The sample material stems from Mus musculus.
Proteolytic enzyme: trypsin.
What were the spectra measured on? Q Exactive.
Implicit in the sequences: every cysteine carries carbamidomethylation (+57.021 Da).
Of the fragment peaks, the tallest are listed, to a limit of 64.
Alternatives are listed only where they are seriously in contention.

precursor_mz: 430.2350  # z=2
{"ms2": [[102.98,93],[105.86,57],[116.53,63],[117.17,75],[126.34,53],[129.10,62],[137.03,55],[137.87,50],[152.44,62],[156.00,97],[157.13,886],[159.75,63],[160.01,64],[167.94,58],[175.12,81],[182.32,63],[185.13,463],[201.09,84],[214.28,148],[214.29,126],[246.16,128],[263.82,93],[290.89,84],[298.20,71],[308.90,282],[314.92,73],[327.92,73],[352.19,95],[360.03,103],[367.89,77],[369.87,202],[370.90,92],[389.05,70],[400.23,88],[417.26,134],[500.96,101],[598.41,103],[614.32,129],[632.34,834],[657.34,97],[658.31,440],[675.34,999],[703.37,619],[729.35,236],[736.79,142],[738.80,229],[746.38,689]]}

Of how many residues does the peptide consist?
Peptide length = 7 residues.

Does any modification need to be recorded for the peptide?
Yes. Modification list: carbamylation on K5.

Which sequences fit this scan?
LAEEK(+43.01)AR 90%

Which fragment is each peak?
157.13 = a2; 175.12 = y1; 185.13 = b2; 201.09 = internal AE; 246.16 = y2; 400.23 = y3-NH3; 417.26 = y3; 658.31 = y5-NH3; 675.34 = y5; 729.35 = y6-NH3; 746.38 = y6